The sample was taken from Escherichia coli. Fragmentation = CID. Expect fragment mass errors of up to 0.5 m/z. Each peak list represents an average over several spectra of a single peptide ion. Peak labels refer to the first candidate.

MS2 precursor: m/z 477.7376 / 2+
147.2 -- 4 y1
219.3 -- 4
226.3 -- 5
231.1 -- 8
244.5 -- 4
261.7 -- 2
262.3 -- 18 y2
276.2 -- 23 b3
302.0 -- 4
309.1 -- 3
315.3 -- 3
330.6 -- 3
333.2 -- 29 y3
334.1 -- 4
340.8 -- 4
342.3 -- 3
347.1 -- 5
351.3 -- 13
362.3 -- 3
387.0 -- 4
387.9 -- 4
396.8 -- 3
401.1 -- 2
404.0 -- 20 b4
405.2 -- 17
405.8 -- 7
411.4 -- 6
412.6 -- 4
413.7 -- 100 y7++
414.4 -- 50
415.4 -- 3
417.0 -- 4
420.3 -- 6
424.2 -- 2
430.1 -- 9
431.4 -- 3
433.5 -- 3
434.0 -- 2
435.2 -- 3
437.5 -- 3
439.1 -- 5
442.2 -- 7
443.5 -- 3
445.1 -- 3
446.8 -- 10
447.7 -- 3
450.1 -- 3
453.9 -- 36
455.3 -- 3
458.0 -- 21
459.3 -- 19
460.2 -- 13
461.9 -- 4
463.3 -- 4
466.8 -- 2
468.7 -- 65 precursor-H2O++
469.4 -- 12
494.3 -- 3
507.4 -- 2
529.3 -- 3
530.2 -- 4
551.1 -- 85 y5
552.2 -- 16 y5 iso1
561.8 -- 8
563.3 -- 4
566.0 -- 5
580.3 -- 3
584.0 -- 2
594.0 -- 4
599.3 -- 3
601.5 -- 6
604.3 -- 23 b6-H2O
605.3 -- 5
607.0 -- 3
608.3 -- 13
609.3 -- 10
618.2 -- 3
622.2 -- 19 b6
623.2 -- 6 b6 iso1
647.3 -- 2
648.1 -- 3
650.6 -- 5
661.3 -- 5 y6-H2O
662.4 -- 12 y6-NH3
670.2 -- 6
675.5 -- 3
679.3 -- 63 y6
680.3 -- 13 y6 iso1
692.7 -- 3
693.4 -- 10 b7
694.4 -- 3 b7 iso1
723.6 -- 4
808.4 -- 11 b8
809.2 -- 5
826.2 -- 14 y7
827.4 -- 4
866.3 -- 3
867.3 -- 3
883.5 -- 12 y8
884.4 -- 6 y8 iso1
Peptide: AGFQAFADK
Match confidence: very high, 99%
Modified residues: none; Calculated monoisotopic mass: 953.4607 Da; Backbone bonds with an ion: 7 of 8; Species: Escherichia coli; Residues whose order the peaks leave open: A5-F6